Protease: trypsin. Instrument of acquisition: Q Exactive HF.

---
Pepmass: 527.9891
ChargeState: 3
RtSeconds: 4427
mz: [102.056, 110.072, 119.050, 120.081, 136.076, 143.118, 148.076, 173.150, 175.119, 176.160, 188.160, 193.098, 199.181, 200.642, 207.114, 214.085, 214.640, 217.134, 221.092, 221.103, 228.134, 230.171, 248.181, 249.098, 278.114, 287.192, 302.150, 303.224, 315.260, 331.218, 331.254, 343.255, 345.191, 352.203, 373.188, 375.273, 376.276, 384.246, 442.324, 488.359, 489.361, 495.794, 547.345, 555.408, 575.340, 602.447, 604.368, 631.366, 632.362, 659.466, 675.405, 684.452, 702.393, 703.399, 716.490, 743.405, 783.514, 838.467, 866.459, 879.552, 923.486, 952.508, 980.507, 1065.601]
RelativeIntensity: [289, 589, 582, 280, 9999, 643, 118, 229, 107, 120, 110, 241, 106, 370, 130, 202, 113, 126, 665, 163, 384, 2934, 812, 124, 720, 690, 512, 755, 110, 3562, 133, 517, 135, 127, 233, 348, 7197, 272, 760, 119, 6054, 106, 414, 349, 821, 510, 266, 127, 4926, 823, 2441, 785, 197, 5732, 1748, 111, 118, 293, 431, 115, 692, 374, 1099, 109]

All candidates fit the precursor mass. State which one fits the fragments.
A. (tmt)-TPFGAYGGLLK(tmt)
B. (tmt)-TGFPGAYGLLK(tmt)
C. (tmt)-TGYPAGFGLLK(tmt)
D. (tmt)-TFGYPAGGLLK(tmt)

A = (tmt)-TPFGAYGGLLK(tmt).

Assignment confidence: high
Fragment annotation: imm(Y) 136.076, y1 376.276, y2 489.361, b5 703.399, b4 632.362, b1 331.218, tag ion 230.171, a5 675.405, y5 716.490, b8 980.507, y4 659.466, b3 575.340, a1 303.224, internal-YGG 278.114, b7 923.486, internal-YG 221.092, internal-PFG 302.150, y3 602.447, b6 866.459, a3 547.345, internal-GGL 228.134, a8 952.508, a6 838.467, imm(F) 120.081, a4 604.368, internal-YG-28 193.098, internal-PFGA 373.188, y6 879.552, y8-17^2+ 495.794